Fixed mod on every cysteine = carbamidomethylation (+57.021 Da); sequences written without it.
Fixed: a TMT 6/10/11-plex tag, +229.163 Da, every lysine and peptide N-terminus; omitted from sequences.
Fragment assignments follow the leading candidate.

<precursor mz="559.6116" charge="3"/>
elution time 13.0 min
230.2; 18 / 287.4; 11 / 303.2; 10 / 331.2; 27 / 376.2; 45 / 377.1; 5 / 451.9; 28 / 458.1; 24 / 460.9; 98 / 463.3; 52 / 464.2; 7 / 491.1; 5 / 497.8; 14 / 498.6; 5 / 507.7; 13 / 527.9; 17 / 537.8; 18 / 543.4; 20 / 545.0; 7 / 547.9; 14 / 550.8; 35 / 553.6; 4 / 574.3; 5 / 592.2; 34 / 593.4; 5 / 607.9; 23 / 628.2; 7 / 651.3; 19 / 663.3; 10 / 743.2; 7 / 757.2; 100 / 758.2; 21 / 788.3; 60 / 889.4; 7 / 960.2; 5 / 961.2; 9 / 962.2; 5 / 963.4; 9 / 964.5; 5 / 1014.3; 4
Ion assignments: b5 at 757.2 | y6^2+ at 460.9 | y2 at 463.3 | y1 at 376.2 | y3 at 592.2 | y6-H2O^2+ at 451.9 | b9^2+ at 607.9 | b5 M+1 at 758.2 | b8^2+ at 543.4 | b10^2+ at 651.3 | b7^2+ at 507.7 | y4 at 663.3 | y2 M+1 at 464.2 | b4 at 628.2 | y1 M+1 at 377.1 | y3 M+1 at 593.4 | y3-H2O at 574.3 | b7 at 1014.3 | precursor-H2O^3+ at 553.6
Call: DGPEEPCAESK - firm, 99%
Mods: only the fixed ones | Chemical formula: C64[13C]8H115N15[15N]2O26S | Monoisotopic mass: 1675.8129 Da | Error: +0.0 ppm | Matched intensity: 62% | Backbone bonds with an ion: 6 of 10 | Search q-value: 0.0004 | Precursor neutral mass: 1675.813 Da | Order not shown by the fragments: D1-E4, P6-C7

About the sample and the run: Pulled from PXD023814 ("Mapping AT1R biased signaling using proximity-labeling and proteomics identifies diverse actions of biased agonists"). The sample originates from Homo sapiens. The digest was prepared with trypsin. Fragmented using CID. Fragments were measured at unit resolution, so match them within 0.5 m/z.